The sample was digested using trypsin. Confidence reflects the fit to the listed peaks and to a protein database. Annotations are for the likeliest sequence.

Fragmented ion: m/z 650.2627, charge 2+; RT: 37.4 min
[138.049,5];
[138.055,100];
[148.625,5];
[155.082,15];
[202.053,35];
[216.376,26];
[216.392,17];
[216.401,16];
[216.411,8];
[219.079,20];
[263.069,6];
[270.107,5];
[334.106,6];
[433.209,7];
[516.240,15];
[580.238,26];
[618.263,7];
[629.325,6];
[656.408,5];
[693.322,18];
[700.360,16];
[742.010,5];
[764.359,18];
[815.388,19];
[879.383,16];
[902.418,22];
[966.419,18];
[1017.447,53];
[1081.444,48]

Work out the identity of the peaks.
{"155.082": "b2-CH4SO", "219.079": "b2", "270.107": "b3-CH4SO", "334.106": "b3", "516.240": "y4-CH4SO", "580.238": "y4", "618.263": "p-CH4SO++", "629.325": "y5-CH4SO", "693.322": "y5", "700.360": "y6-CH4SO", "764.359": "y6", "815.388": "y7-CH4SO", "879.383": "y7", "902.418": "y8-CH4SO", "966.419": "y8", "1017.447": "y9-CH4SO", "1081.444": "y9"}

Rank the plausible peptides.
{"AM[+15.9949]DSDAIEM[+15.9949]ER": 0.99}

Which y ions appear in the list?
y4, y5, y6, y7, y8 and y9.